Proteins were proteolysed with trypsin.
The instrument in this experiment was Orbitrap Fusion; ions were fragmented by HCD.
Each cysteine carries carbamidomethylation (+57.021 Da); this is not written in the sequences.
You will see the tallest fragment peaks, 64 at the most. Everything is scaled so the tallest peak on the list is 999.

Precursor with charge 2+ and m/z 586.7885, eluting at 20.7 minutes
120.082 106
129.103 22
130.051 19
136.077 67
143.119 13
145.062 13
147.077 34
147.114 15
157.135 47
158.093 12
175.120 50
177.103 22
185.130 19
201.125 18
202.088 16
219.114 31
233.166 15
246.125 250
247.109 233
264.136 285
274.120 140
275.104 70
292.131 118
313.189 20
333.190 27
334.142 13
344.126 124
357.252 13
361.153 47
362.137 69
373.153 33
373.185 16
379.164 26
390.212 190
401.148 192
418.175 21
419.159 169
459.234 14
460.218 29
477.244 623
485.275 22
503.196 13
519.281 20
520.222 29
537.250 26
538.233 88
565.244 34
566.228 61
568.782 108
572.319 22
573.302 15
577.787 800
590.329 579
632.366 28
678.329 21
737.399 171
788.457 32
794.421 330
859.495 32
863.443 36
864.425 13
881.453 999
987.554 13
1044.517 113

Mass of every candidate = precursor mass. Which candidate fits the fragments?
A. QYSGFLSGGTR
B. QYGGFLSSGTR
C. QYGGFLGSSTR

QYSGFLSGGTR (A).

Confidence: confident
Fragment annotation:
120.08	imm(F)
136.08	imm(Y)
145.06	int(SG)
158.09	y1-NH3
175.12	y1
201.13	int(LS)
264.14	a2
274.12	b2-H2O
275.10	b2-NH3
292.13	b2
333.19	y3
361.15	b3-H2O
362.14	b3-NH3
373.19	y4-NH3
379.16	b3
390.21	y4
418.18	b4-H2O
419.16	b4-NH3
459.23	y5-H2O
460.22	y5-NH3
477.24	y5
565.24	b5-H2O
566.23	b5-NH3
572.32	y6-H2O
573.30	y6-NH3
577.79	precursor-H2O^2
590.33	y6
678.33	b6-H2O
737.40	y7
794.42	y8
863.44	y9-H2O
864.43	y9-NH3
881.45	y9
1044.52	y10